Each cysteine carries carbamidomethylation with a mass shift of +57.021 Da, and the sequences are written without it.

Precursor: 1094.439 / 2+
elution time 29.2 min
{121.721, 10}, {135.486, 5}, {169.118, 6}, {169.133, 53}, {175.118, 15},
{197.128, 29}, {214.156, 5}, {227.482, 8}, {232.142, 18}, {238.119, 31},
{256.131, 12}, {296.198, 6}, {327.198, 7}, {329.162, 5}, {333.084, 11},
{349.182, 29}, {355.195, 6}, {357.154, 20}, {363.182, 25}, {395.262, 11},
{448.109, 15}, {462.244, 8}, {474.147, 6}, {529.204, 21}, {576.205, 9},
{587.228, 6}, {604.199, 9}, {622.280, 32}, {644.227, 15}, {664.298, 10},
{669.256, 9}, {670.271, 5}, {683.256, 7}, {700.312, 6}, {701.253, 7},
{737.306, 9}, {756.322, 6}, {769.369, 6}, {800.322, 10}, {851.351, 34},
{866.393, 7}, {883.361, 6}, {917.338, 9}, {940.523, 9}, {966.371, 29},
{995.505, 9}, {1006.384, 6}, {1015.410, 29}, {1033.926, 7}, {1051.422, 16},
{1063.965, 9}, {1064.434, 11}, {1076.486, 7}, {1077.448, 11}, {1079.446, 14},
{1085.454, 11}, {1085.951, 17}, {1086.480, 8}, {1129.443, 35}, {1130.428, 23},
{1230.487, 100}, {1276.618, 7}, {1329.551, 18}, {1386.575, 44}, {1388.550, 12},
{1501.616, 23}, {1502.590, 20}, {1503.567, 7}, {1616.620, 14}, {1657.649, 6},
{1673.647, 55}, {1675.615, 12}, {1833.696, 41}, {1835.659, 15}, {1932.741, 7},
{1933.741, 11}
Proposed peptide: GTPVCGDDGVTYDNDCVMGR
How sure: 0.99
Monoisotopic mass: 2186.8667 Da; Share of listed intensity explained: 65%; Backbone bonds with an ion: 18 of 19; Neutral mass: 2186.863 Da; Stretches of unproven order: G1-T2
Fragment annotation:
175.118 y_1
232.142 y_2
363.182 y_3
462.244 y_4
622.280 y_5
737.306 y_6
851.351 y_7
966.371 y_8
1129.443 y_9
1230.487 y_10
1329.551 y_11
1386.575 y_12
1501.616 y_13
1616.620 y_14
1673.647 y_15
1833.696 y_16
917.338 y_16²⁺
1932.741 y_17
1015.410 y_18²⁺
256.131 b_3
355.195 b_4
1006.384 y_18-H2O²⁺
238.119 b_3-H2O
669.256 b_7-H2O
1085.454 p-H2O²⁺
169.133 int PV-CO
197.128 int PV
333.084 int CGD
448.109 int CGDD
529.204 int PVCGD
1085.951 p-H2O²⁺ iso1
1933.741 y_17 iso1

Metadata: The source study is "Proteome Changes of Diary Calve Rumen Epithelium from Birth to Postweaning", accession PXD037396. The sample was obtained from Bos taurus. The sample: strain: Holstein; material: rumen epithelium. Digestion was done with trypsin. MS/MS on Q Exactive HF, fragmentation by HCD.